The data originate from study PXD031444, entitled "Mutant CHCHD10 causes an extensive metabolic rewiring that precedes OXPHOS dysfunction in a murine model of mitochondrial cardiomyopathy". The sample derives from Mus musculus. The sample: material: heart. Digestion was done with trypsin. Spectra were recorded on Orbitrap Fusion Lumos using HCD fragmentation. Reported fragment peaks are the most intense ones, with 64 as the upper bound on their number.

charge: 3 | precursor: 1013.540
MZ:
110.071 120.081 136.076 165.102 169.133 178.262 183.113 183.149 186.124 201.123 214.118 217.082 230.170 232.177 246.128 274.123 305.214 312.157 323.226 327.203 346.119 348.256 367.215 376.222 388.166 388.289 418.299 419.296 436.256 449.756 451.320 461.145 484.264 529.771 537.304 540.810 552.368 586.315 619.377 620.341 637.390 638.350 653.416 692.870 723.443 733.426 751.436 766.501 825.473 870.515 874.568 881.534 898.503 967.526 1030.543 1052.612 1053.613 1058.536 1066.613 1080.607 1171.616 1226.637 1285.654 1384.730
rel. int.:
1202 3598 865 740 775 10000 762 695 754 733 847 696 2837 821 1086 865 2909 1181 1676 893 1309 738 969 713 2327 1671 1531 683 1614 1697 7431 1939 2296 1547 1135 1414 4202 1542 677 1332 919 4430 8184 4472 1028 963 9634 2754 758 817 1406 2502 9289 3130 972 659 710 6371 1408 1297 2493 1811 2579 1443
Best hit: (+304.21)-MTTLFC(+57.02)INVLSEVC(+57.02)GQDITTK(+304.21)
Estimated probability: 90%
Runners-up: none close
Mods: a TMTpro tag on the N-terminus, carbamidomethylation on C6, carbamidomethylation on C14 and a TMTpro tag on K21; Monoisotopic mass: 3037.5783 Da; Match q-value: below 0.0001; Protein match: Serine/threonine-protein phosphatase 2A 65 kDa regulatory subunit A alpha isoform (Ppp2r1a, Q76MZ3); Position in protein: 499-519; Protein's organism: Mus musculus; Neutral mass: 3037.598 Da; Order taken from the database: L10-V13, G15-Q16
What each peak is:
- Imm-F, 120.081
- internal-LS-H2O, 183.113
- internal-NV-CO, 186.124
- internal-LS, 201.123
- internal-NV, 214.118
- internal-SE, 217.082
- internal-C(+57.02)I-CO, 246.128
- internal-C(+57.02)I, 274.123
- intact tag, 305.214
- internal-INV, 327.203
- internal-C(+57.02)GQ, 346.119
- internal-C(+57.02)IN, 388.166
- b1, 436.256
- y1, 451.320
- internal-C(+57.02)GQD, 461.145
- b2, 537.304
- y2, 552.368
- b3-H2O, 620.341
- b3, 638.350
- y3, 653.416
- a4, 723.443
- b4-H2O, 733.426
- b4, 751.436
- y4, 766.501
- y5, 881.534
- b5, 898.503
- a6, 1030.543
- b6, 1058.536
- y7, 1066.613
- b7, 1171.616
- y8, 1226.637
- b8, 1285.654
- b9, 1384.730